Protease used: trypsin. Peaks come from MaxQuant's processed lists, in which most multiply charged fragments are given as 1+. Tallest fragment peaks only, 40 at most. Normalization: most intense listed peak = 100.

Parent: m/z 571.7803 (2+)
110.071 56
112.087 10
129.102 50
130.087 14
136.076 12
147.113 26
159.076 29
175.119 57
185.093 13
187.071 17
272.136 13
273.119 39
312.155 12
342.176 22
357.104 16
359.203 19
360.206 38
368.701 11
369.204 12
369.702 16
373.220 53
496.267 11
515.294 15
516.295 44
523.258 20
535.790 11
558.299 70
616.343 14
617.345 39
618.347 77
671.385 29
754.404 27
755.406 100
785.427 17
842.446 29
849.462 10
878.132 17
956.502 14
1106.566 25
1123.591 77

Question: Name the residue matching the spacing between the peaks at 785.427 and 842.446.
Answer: Gap of 57.019 observed, consistent with residue mass 57.021 for glycine (G).

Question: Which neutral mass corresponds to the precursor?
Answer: 1141.546 Da, found by subtracting 1.00728 from the m/z and multiplying the difference by 2.

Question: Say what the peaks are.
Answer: 112.087 [imm(R-17)]; 159.076 [a2]; 175.119 [y1]; 187.071 [b2]; 273.119 [a3]; 342.176 [internal-GNLG]; 373.220 [y3]; 558.299 [y5]; 671.385 [y6]; 785.427 [y7]; 842.446 [y8]

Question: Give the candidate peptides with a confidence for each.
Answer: DANGNLGQPTR (very high)

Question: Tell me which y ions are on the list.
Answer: y1, y3, y5, y6, y7 and y8.